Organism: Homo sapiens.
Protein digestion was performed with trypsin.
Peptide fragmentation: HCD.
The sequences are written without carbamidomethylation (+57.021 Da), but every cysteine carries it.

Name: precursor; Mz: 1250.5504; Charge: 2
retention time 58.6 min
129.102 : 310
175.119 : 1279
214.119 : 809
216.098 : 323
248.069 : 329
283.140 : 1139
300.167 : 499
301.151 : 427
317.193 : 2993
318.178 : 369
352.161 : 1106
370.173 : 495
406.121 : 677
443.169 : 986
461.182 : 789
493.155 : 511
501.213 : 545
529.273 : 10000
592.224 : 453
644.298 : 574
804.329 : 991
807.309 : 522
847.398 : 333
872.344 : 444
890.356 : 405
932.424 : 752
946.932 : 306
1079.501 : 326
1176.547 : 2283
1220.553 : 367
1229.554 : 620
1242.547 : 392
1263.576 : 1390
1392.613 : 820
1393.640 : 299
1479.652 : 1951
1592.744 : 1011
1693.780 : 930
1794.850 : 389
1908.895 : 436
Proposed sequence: [+43.0058]-GISCMNTTLSESPFKCDPDAAR
Probability: 99%
Monoisotopic mass: 2499.0828 Da
Precursor error: +1.4 ppm
Bond coverage: 18 of 21
Species: Homo sapiens
Measured neutral mass: 2499.086 Da
Peak identities: 175.12 [y1], 214.12 [b2], 216.10 [int. NT], 248.07 [int. SC], 283.14 [b3-H2O], 300.17 [y3-NH3], 301.15 [b3], 317.19 [y3], 406.12 [int. CMN], 443.17 [b4-H2O], 461.18 [b4], 493.16 [int. SCMN], 501.21 [int. KCDP], 529.27 [y5], 592.22 [b5], 644.30 [y6], 804.33 [y7], 807.31 [b7], 847.40 [y15++], 890.36 [b8-H2O], 932.42 [y8], 1079.50 [y9], 1176.55 [y10], 1263.58 [y11], 1392.61 [y12], 1479.65 [y13], 1592.74 [y14], 1693.78 [y15], 1794.85 [y16], 1908.90 [y17]